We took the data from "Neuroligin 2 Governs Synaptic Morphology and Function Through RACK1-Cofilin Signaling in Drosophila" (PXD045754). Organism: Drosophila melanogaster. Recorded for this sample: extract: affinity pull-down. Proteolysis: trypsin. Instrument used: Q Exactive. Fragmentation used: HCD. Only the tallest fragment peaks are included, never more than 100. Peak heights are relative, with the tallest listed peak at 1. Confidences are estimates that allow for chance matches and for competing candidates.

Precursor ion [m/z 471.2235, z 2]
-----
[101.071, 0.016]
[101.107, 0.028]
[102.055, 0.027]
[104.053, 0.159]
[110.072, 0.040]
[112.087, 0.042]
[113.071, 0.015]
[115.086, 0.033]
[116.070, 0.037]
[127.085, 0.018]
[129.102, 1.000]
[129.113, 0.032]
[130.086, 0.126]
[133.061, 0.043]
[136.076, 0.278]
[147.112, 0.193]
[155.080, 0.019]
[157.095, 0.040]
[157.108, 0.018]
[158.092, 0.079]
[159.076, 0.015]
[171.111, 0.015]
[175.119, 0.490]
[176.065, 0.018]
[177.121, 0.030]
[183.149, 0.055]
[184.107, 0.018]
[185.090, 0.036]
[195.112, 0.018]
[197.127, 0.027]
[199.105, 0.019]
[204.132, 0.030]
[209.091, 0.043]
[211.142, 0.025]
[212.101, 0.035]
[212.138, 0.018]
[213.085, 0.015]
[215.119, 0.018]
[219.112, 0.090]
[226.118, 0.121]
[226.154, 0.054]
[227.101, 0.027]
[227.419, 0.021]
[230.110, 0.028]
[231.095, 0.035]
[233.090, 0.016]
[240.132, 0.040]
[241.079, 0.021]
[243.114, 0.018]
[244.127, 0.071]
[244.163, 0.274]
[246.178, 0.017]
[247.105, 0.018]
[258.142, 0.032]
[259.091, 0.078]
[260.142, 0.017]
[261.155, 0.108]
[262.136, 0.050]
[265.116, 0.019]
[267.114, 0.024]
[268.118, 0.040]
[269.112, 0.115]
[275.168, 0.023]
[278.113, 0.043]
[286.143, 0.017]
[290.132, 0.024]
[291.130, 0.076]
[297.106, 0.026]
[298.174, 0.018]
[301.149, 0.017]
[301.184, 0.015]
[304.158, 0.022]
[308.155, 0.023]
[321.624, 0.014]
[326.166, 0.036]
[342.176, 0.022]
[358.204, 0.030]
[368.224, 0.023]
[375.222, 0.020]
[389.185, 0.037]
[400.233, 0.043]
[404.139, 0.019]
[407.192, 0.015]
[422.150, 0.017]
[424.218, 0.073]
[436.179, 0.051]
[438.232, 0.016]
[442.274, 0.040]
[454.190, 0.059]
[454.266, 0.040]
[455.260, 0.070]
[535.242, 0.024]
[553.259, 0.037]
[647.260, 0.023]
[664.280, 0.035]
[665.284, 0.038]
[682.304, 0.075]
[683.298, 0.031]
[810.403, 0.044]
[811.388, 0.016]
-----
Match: MKEEYNK (very high, 99%)
Modified residues: none
Elemental formula: C40H64N10O14S
Monoisotopic mass: 940.4324 Da
Error: +0.0 ppm
Bond coverage: 6 of 6
From protein: High mobility group protein Z (HmgZ, Q06943)
Protein's organism: Drosophila melanogaster
Observed mass: 940.432 Da
Order not shown by the fragments: none
Ion assignments: 101.107 (immonium K), 102.055 (immonium E), 104.053 (immonium M), 129.102 (y1-H2O), 130.086 (y1-NH3), 136.076 (immonium Y), 147.112 (y1), 243.114 (b2-NH3), 244.127 (y2-NH3), 260.142 (b2), 261.155 (y2), 389.185 (b3), 407.192 (y3-NH3), 424.218 (y3), 553.259 (y4), 682.304 (y5), 810.403 (y6)